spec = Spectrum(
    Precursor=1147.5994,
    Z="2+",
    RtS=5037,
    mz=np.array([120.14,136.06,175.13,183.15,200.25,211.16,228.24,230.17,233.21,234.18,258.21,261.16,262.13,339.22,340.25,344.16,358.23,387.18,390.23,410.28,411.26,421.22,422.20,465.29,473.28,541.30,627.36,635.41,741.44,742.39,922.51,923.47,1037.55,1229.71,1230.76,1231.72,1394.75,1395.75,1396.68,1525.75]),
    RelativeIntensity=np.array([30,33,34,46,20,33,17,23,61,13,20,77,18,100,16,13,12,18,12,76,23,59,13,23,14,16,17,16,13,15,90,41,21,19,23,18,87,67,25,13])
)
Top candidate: LFVPLQAMPFIDGTEVDFVR, probability 0.90
Mods: none; Calculated monoisotopic mass: 2293.1817 Da; Share of listed intensity explained: 50%; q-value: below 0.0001; Protein: Iron-sulfur cluster assembly protein SufA (sufA, P77667); Protein positions: 77-96; Organism: Escherichia coli; Neutral mass: 2293.184 Da
Peak identities: 922.51 (y8) | 1394.75 (y12) | 261.16 (b2) | 1395.75 (y12 iso1) | 233.21 (a2) | 421.22 (y3) | 923.47 (y8 iso1) | 175.13 (y1) | 120.14 (immonium F) | 1037.55 (y9) | 1229.71 (a11) | 635.41 (y5) | 422.20 (y3 iso1) | 741.44 (a7) | 1525.75 (y13)

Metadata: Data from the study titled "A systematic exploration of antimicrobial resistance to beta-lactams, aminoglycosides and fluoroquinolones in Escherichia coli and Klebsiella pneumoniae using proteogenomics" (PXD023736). The sample was sourced from Escherichia coli. The sample: material: cell pellet; medium: Mueller-Hinton II broth; time: overnight culture. Peptides were generated by digestion with trypsin. The peptide ions were fragmented by HCD; the mass spectrometer was Orbitrap Fusion Lumos. Fragment m/z values are accurate only to about 0.5.